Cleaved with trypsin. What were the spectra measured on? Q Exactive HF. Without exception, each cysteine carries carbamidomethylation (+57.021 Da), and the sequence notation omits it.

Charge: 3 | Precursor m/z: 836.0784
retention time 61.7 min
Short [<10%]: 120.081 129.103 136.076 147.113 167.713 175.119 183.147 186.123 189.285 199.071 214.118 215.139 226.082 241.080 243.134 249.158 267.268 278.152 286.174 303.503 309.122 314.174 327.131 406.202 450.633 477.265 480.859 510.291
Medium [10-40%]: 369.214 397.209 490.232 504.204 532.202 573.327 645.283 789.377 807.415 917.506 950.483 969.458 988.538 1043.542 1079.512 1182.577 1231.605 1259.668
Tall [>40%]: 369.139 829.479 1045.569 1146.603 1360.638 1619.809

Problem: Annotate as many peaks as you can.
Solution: 120.081: F immonium | 129.103: y1-18 | 136.076: Y immonium | 147.113: y1 | 241.080: b2 | 278.152: y2 | 369.139: b3 | 490.232: y4 | 504.204: a4 | 532.202: b4 | 645.283: b5 | 950.483: y8 | 1079.512: y9 | 1619.809: y14

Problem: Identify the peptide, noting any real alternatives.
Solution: (-17.03)-QEQYLEIPSDKIEFNKAPDMK - almost certain

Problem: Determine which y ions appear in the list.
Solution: y1, y2, y4, y8, y9 and y14.